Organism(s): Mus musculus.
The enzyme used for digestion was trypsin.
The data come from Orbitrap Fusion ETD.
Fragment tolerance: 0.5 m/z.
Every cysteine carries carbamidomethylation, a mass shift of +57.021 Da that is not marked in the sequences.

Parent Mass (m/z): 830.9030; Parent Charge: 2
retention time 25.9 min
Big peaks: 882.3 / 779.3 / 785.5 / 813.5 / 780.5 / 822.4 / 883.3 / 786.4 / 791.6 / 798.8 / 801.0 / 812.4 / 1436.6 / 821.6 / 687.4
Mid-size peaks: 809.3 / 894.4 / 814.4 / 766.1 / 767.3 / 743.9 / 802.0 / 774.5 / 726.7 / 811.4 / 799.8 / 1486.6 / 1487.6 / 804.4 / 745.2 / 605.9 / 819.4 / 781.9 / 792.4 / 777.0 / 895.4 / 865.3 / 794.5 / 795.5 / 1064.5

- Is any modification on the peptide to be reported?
  No, none to report.

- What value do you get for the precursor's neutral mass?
  1659.791 Da, calculated as (m/z − 1.00728) × 2.

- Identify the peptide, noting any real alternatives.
  AHCQNRDLSQYIR, secure, 99%

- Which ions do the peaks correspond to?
  779.3 y6 | 894.4 y7 +D | 726.7 y11++ | 882.3 b7 | 605.9 b10++ +LSQ | 687.4 b11++ +Y | 1486.6 b12 +I | 743.9 b12++ | 865.3 b7-NH3 | 1064.5 b9-H2O | 780.5 y6 isotope | 883.3 b7 isotope | 895.4 y7 isotope | 1487.6 b12 isotope

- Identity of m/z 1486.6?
  mz=1486.6; ion=b12; description=the first 12 residues (AHCQNRDLSQYI), charge 1+

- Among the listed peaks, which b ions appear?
  b7, b10, b11 and b12.

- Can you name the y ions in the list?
  y6, y7 and y11.